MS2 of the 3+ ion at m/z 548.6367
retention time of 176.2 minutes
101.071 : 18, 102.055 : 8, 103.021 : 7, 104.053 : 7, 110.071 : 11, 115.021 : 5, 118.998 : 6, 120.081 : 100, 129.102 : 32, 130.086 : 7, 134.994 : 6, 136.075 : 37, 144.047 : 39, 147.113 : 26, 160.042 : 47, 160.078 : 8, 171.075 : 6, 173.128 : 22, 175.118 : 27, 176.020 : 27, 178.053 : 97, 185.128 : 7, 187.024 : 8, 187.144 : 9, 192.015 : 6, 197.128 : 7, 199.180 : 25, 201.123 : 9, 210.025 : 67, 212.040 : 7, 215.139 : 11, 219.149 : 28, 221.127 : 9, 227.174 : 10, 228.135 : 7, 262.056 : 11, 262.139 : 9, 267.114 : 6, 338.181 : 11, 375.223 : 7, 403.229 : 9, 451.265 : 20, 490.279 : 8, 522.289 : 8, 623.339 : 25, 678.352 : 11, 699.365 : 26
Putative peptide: SLHLIQESLTFIDK
Confidence: 99%
Next best: none
Chemical formula: C75H122N18O23 | Monoisotopic mass: 1642.8930 Da | Matched intensity: 36% | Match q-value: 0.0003 | From protein: Dystrophin (DMD, P11532) | Residues: 1378-1391 | Organism: Homo sapiens | Precursor neutral mass: 1642.888 Da | Order taken from the database: S1-L2, I5-L9
Fragment assignments:
mz,ion
101.071,Q immonium
102.055,E immonium
110.071,H immonium
120.081,F immonium
129.102,y1-H2O+
130.086,y1-NH3+
147.113,y1+
173.128,a2+
201.123,b2+
262.139,y2+
338.181,b3+
375.223,y3+
403.229,y7-H2O++
451.265,b4+
522.289,y4+
623.339,y5+

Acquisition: Species listed for the study: Homo sapiens and Mus musculus. Recorded for this sample: material: iPSC-derived cardiomyocytes; time: day 105 of differentiation; extract: mitochondria-enriched protein extract. The sample was digested using trypsin. Instrument = Q Exactive.